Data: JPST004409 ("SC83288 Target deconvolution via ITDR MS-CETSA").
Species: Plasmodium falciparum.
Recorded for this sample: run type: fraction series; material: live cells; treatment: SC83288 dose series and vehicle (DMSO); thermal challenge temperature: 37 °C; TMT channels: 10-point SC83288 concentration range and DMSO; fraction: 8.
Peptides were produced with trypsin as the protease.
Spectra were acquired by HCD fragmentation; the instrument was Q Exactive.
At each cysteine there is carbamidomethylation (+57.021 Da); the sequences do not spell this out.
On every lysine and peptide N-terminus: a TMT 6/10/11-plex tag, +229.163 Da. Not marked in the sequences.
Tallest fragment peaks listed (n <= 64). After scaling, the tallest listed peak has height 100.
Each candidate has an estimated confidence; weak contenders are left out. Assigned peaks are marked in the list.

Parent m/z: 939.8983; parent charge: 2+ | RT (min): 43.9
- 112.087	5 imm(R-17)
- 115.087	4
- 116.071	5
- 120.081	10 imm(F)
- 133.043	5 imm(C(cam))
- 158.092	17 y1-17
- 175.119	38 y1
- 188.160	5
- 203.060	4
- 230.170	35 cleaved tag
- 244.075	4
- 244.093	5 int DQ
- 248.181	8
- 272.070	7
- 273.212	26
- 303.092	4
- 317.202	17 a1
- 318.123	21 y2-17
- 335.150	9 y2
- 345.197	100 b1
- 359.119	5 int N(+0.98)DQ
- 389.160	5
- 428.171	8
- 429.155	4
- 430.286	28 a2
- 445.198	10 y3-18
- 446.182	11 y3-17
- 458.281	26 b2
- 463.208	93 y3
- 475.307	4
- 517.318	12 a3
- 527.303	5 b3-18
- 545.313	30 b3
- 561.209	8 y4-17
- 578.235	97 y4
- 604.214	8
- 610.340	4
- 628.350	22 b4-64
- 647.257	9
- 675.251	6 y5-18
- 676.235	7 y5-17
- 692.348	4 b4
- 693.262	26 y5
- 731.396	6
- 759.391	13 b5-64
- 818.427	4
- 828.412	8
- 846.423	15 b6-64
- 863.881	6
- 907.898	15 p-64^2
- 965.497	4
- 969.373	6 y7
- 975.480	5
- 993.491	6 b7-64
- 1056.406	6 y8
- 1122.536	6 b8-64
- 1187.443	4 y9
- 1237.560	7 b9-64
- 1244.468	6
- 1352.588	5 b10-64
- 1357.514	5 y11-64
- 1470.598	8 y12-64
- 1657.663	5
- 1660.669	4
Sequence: DISM(+15.99)MSFEN(+0.98)DQCR
How sure: 99%
Monoisotopic mass: 1877.7797 Da
Error: +1.3 ppm
Intensity explained: 83%
Backbone bonds with an ion: 11 of 12
Protein: Nuclear transport factor 2 (PF3D7_1412300, Q8ILX1)
Position in protein: 36-48
Neutral mass: 1877.782 Da